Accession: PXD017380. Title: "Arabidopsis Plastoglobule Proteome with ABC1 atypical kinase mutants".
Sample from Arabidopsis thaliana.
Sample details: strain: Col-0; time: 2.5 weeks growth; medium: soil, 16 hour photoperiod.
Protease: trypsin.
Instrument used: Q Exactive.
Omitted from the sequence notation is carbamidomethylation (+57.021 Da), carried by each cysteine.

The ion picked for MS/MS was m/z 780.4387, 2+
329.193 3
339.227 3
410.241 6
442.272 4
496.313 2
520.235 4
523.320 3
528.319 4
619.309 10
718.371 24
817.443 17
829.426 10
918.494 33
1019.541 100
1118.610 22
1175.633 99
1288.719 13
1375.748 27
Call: ALSLGVTTVVVEDTR
Probability: 0.99
Modified residues: none; Molecular formula: C67H118N18O24; Share of listed intensity explained: 93%; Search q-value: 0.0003; Precursor neutral mass: 1558.863 Da; Order not fixed by the main ion series: A1-L2, E12-R15
Assignments:
329.193 3 ?
339.227 3 ?
410.241 6 ?
442.272 4 b5
496.313 2 ?
520.235 4 y4
523.320 3 b6-H2O
528.319 4 ?
619.309 10 y5
718.371 24 y6
817.443 17 y7
829.426 10 ?
918.494 33 y8
1019.541 100 y9
1118.610 22 y10
1175.633 99 y11
1288.719 13 y12
1375.748 27 y13